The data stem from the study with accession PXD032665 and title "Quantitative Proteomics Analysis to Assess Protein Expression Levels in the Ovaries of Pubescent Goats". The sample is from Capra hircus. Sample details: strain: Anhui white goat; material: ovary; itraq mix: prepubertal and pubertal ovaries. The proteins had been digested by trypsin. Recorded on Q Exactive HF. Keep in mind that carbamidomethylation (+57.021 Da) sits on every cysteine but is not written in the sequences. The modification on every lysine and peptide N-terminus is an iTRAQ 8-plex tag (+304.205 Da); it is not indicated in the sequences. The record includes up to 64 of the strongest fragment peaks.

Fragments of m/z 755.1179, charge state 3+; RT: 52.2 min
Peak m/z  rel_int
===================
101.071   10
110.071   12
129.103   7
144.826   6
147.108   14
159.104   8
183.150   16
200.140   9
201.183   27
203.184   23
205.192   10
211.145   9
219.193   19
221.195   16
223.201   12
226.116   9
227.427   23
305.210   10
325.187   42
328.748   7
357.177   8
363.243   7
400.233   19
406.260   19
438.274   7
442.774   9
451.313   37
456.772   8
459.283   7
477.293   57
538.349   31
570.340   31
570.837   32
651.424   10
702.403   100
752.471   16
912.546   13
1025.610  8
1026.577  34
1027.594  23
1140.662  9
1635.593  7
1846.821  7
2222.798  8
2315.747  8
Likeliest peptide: TAPQPLNLVSSVTLSK
Est. probability: 99%
PTMs: only the fixed ones
Calculated mass: 2262.3409 Da
Matched intensity: 50%
Backbone bonds with an ion: 10 of 15
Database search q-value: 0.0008
Protein match: Forkhead box P1 (FOXP1, A0A8C2SB95)
Protein positions: 437-452
Measured neutral mass: 2262.332 Da
Labelled peaks: 451.313 y1 | 538.349 y2 | 651.424 y3 | 752.471 y4 | 1025.610 y7 | 406.260 b1 | 477.293 b2 | 702.403 b4 | 912.546 b6 | 1026.577 b7 | 459.283 b2-18 | 226.116 internal-PQ | 325.187 internal-PLN | 101.071 imm. Q | 305.210 cleaved tag